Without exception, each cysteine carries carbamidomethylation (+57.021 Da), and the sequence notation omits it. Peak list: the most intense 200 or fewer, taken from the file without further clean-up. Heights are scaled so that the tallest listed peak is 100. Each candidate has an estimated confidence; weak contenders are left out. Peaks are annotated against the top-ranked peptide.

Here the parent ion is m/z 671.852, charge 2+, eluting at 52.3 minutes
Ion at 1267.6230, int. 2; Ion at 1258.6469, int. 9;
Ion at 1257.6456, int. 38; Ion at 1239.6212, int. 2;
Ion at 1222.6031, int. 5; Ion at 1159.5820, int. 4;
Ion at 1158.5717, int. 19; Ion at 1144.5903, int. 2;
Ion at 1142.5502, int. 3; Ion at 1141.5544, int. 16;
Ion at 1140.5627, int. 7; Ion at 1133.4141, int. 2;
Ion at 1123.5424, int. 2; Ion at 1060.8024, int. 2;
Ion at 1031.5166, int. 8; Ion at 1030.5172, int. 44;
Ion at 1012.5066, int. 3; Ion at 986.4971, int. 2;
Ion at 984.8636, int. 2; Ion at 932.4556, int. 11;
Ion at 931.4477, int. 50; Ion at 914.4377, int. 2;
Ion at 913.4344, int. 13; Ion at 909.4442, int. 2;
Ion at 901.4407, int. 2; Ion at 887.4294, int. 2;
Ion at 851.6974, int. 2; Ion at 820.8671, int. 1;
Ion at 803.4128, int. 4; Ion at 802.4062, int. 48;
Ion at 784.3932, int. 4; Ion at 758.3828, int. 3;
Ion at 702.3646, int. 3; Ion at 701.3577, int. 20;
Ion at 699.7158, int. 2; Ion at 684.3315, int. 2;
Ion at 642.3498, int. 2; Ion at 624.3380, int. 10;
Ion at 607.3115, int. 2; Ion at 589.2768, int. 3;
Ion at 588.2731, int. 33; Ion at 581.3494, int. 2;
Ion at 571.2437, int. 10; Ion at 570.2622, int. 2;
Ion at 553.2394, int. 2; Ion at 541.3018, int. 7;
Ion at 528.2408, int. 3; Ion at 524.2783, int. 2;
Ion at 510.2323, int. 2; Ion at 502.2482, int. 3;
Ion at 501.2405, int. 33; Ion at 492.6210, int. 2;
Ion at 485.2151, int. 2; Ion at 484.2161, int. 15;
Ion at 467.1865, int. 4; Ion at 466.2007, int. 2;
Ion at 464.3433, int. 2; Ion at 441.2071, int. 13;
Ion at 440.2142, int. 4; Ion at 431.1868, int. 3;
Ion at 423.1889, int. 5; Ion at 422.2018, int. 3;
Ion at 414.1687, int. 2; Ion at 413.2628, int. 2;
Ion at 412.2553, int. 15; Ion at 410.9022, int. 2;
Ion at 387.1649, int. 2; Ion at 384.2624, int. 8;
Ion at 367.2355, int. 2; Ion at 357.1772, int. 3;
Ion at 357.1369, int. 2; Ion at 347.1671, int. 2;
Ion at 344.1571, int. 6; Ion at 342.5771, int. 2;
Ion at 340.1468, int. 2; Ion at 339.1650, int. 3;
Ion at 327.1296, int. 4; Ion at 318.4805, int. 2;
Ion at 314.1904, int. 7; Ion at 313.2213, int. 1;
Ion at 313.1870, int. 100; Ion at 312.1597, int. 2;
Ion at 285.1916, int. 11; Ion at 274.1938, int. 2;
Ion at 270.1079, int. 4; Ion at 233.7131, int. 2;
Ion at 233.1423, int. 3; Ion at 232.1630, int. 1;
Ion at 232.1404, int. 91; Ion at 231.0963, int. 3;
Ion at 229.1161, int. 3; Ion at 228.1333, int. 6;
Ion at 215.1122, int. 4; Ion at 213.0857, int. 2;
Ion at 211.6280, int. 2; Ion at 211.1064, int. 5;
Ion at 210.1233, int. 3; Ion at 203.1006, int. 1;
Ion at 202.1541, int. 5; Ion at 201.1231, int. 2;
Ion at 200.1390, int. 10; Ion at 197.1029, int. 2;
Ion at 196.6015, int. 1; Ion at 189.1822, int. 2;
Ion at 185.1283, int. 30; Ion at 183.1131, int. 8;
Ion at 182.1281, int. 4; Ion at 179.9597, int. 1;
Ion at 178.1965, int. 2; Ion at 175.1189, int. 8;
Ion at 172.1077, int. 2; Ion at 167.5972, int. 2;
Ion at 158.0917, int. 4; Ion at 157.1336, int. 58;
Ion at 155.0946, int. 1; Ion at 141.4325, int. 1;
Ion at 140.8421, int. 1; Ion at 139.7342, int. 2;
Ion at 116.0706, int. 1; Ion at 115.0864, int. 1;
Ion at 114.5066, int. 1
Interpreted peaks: 157.13 is a2+, 158.09 is y1-NH3+, 175.12 is y1+, 183.11 is int(IS-H2O), 185.13 is b2+, 200.14 is int(VQ-CO), 201.12 is int(IS), 203.10 is int(ET-CO), 211.11 is int(VE-H2O), 213.09 is int(ET-H2O), 215.11 is y2-NH3+, 228.13 is int(VQ), 229.12 is int(VE), 231.10 is int(ET), 232.14 is y2+, 233.14 is y2+ isotope, 270.11 is int(PGD), 285.19 is a3+, 313.19 is b3+, 314.19 is b3+ isotope, 327.13 is int(PGDG), 339.17 is int(QVE-H2O), 347.17 is y3+, 357.18 is int(QVE), 384.26 is a4+, 387.16 is y4-NH3+, 412.26 is b4+, 413.26 is b4+ isotope, 484.22 is y5-NH3+, 485.22 is y5-NH3+ isotope, 501.24 is y5+, 502.25 is y5+ isotope, 541.30 is b5+, 570.26 is y6-H2O+, 571.24 is y6-NH3+, 588.27 is y6+, 589.28 is y6+ isotope, 624.34 is b6-H2O+, 642.35 is b6+, 684.33 is y7-NH3+, 701.36 is y7+, 702.36 is y7+ isotope, 784.39 is y8-H2O+, 802.41 is y8+, 803.41 is y8+ isotope, 913.43 is y9-H2O+, 914.44 is y9-H2O+ isotope, 931.45 is y9+, 932.46 is y9+ isotope, 1012.51 is y10-H2O+, 1030.52 is y10+, 1031.52 is y10+ isotope, 1140.56 is y11-H2O+, 1141.55 is y11-NH3+, 1142.55 is y11-NH3+ isotope, 1158.57 is y11+, 1159.58 is y11+ isotope, 1239.62 is y12-H2O+, 1257.65 is y12+, 1258.65 is y12+ isotope
Ranking:
- (+28.03)-GVQVETISPGDGR 0.90
Molecular formula: C56H95N17O21 | Calculated mass: 1341.6888 Da | Intensity explained: 86% | Bond coverage: 11 of 12 | Source protein: Peptidyl-prolyl cis-trans isomerase FKBP1A (Fkbp1a, P26883) | Protein positions: 2-14 | Taxon: Mus musculus | Observed mass: 1341.689 Da | Residues the ladder does not order: P9-G10

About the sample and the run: The biological material was derived from Mus musculus. Experimental condition: strain: C57BL/6; material: primary cortical neurons (embryonic, 7 days in vitro); medium: neurobasal medium with B27; extract: N-terminal peptide enrichment (TAILS); fraction: fraction 2. The proteins had been digested by trypsin. Measured on LTQ Orbitrap (HCD).